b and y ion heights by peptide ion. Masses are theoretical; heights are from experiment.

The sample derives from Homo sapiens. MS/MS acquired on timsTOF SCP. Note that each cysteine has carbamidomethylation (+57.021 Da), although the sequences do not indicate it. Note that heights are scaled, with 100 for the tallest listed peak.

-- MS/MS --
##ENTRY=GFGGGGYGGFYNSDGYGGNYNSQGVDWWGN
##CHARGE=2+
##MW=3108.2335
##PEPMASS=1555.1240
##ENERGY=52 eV
peak_mz	Relative intensity	Annotation
376.16	100	y3
433.18	49	b6
562.24	38	y4
596.25	36	b7
653.27	11	b8
677.27	28	y5
710.29	41	b9
776.34	28	y6
833.36	34	y7
857.36	33	b10
961.42	51	y8
1020.42	35	b11
1134.46	40	b12
1162.49	38	y10
1325.55	34	y11
1556.61	85	b16

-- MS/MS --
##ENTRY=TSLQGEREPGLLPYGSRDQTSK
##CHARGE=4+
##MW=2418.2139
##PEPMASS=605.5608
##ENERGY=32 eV
peak_mz	Relative intensity	Annotation
234.14	55	y2
335.19	70	y3
463.25	60	y4
521.25	100	y9^2
528.26	70	b10^2
569.78	61	y10^2
626.32	63	y11^2
711.37	73	y13^2
824.42	57	y15^2
878.43	56	y8
995.50	42	y18^2
1041.50	30	y9
1055.51	22	b10
1138.55	27	y10
1168.60	46	b11

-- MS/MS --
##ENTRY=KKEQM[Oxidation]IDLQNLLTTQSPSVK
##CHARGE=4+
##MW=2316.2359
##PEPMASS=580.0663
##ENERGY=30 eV
peak_mz	Relative intensity	Annotation
386.24	54	b3
387.71	67	b6^2
430.27	61	y4
445.23	49	b7^2
517.30	41	y5
565.80	52	b9^2
622.82	100	b10^2
645.36	32	y6
658.36	69	y12^2
679.36	70	b11^2
735.90	59	b12^2
746.40	27	y7
774.42	68	b6
847.45	65	y8
960.54	25	y9
1002.53	58	b8